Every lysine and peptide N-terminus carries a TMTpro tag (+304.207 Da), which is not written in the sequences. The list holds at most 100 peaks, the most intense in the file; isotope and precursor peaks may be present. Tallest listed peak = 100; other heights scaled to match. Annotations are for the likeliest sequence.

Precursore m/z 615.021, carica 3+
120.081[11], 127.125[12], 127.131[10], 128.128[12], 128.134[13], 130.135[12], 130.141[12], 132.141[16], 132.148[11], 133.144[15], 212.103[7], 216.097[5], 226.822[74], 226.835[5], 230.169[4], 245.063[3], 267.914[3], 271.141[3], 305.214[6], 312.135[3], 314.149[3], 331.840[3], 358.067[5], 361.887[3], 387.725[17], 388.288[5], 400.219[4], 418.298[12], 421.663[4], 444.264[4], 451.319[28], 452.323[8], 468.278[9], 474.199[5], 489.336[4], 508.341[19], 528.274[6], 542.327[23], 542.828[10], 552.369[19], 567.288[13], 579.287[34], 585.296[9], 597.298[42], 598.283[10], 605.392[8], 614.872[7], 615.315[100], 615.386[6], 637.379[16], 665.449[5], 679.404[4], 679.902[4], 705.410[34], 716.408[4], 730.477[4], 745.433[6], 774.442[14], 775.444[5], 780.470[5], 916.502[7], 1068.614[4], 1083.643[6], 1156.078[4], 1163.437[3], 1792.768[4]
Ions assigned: 705.41 b4, 451.32 y1, 552.37 y2, 132.14 reporter ion, 133.14 reporter ion, 128.13 reporter ion, 418.30 b1, 128.13 reporter ion, 127.13 reporter ion, 130.14 reporter ion, 130.14 reporter ion, 120.08 immonium F, 132.15 reporter ion, 127.13 reporter ion, 452.32 y1 13C, 916.50 b6, 305.21 whole tag, 474.20 internal DPNF, 665.45 y3, 780.47 y4, 489.34 b2
Sequence: LATDPNFDLTK - 99%
Mods: only the fixed ones
Molecular formula: C71[13C]14H137N15[15N]4O25
Share of listed intensity explained: 33%
Bond coverage: 8 of 10
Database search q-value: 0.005
Protein: Polysaccharide deacetylase-related protein (Bd0073, Q6MRK5)
Neutral mass: 1842.041 Da

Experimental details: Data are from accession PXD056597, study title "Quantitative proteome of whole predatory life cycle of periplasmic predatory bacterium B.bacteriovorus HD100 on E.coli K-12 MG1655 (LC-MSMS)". The sample derives from Bdellovibrio bacteriovorus HD100. Experimental condition: strain: HD100 and K-12 MG1655; material: cell pellet; genotype: wild type; medium: Ca/HEPES buffer. For digestion, trypsin was used. Instrument for these spectra: Orbitrap Fusion Lumos.